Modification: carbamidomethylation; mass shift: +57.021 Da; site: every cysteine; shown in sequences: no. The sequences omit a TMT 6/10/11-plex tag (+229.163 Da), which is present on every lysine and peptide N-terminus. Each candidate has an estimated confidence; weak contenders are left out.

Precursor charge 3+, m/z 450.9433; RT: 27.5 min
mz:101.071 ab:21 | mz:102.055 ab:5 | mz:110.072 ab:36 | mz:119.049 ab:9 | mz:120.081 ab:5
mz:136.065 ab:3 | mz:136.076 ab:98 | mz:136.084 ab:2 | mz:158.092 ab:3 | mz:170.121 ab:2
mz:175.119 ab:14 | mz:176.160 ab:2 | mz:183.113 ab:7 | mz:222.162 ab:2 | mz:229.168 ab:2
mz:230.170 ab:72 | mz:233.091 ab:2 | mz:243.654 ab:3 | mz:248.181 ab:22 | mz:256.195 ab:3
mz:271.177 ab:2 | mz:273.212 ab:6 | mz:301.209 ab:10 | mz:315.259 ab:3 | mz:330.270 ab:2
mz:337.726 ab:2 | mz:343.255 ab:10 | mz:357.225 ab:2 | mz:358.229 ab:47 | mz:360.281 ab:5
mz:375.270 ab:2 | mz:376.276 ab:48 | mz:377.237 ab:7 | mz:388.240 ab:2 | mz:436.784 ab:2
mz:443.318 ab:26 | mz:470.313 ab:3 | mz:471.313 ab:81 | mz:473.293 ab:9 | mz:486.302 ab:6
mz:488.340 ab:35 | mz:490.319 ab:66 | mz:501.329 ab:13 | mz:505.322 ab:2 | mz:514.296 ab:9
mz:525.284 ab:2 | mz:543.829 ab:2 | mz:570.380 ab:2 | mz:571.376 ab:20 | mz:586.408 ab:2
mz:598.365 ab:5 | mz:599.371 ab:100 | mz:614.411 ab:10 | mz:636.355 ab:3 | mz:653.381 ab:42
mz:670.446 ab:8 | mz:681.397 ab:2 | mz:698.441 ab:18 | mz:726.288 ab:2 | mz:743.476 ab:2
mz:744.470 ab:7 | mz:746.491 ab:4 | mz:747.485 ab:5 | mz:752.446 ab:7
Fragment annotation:
- 376.276: y1
- 490.319: y2
- 653.381: y3
- 752.446: y4
- 301.209: b1
- 358.229: b2
- 471.313: b3
- 599.371: b4
- 698.441: b5
- 473.293: y2-NH3
- 636.355: y3-NH3
- 273.212: a1
- 443.318: a3
- 571.376: a4
- 670.446: a5
- 101.071: immonium Q
- 136.076: immonium Y
- 230.170: whole tag
Best hit: AGLQVYNK, 0.99
Mods: only the fixed ones | Calculated monoisotopic mass: 1349.8073 Da | Share of listed intensity explained: 71% | From protein: CD59 glycoprotein (CD59, P13987) | Neutral mass: 1349.808 Da

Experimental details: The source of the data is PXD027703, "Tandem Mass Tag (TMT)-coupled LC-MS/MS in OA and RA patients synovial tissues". The sample comes from Homo sapiens. Sample details: run type: fraction series; material: synovial tissue; mixed groups: rheumatoid arthritis pools and osteoarthritis pools; extract: high pH reversed-phase peptide fraction. Enzyme: trypsin. The spectra come from Q Exactive, and fragmentation was by HCD.